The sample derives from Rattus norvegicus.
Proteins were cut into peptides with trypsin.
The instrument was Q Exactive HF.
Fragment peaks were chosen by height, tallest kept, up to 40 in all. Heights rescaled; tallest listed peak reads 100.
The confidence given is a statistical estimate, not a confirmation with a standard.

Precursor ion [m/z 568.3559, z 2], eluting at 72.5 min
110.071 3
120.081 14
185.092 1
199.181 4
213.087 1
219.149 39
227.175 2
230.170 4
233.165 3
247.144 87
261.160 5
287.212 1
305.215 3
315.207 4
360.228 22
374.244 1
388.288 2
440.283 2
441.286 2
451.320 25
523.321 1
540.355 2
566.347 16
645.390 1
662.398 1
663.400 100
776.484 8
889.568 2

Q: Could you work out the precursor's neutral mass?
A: (m/z − 1.00728) × 2 = 1134.697 Da.

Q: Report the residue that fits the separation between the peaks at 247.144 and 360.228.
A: A gap of 113.084 fits leucine or isoleucine (L/I), residue mass 113.084.

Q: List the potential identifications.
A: {"VFLLPDK(tmtpro)": "99%"}

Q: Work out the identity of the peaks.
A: 663.40: y3, 247.14: b2, 219.15: a2, 451.32: y1, 360.23: b3, 566.35: y2, 120.08: imm F, 776.48: y4, 261.16: FL internal, 199.18: LL-CO internal, 305.22: cleaved tag, 233.17: FL-CO internal, 227.18: LL internal, 889.57: y5, 645.39: y3-H2O, 213.09: PD internal, 185.09: PD-CO internal, 374.24: FLL internal